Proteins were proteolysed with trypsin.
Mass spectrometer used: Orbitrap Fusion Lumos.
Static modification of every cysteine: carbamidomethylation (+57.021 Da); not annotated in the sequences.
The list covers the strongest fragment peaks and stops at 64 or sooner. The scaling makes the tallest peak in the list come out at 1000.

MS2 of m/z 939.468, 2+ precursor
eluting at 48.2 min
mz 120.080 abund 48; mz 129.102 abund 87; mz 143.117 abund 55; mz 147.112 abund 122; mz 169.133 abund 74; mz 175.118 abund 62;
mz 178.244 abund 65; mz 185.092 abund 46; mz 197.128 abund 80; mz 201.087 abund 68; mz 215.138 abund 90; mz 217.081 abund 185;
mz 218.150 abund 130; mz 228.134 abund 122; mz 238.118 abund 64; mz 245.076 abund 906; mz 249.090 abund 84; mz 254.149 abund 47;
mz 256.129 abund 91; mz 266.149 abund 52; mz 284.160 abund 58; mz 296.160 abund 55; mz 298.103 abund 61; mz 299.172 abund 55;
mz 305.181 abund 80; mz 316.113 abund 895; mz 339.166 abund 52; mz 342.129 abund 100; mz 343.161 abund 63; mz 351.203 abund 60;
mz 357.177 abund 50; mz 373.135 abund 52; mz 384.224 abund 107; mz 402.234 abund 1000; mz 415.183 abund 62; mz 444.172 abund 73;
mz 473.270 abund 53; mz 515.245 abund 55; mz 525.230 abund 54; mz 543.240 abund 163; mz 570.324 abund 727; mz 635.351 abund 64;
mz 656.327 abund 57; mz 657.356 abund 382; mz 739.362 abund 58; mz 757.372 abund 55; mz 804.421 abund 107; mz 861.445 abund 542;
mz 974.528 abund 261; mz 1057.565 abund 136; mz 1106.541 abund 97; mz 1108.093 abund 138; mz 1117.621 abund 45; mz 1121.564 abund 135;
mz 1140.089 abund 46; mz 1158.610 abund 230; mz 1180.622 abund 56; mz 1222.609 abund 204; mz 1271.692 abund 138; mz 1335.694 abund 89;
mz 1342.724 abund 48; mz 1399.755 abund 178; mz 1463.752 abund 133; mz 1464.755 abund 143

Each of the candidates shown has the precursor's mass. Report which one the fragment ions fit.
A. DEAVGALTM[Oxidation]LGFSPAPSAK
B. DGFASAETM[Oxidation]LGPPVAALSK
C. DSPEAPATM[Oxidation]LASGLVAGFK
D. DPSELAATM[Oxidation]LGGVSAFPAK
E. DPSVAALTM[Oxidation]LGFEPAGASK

DEAVGALTM[Oxidation]LGFSPAPSAK, listed as A.

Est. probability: 99%
Peak labels:
147.11 → y1
218.15 → y2
305.18 → y3
402.23 → y4
473.27 → y5
570.32 → y6
657.36 → y7
804.42 → y8
861.45 → y9
974.53 → y10
1121.56 → y11
1222.61 → y12
1335.69 → y13
1463.75 → y15
245.08 → b2
316.11 → b3
415.18 → b4
543.24 → b6
656.33 → b7
757.37 → b8
129.10 → y1-H2O
384.22 → y4-H2O
1057.57 → y11-CH4SO
1158.61 → y12-CH4SO
1271.69 → y13-CH4SO
1399.76 → y15-CH4SO
298.10 → b3-H2O
525.23 → b6-H2O
739.36 → b8-H2O
217.08 → a2
515.25 → a6
185.09 → SP internal
197.13 → LT-H2O internal
201.09 → EA internal
215.14 → LT internal
228.13 → AVG internal
238.12 → SPA-H2O internal
249.09 → TM[Oxidation] internal
256.13 → SPA internal
266.15 → PAP internal
299.17 → AVGA internal
357.18 → EAVG internal
120.08 → immonium F
1464.76 → y15 13C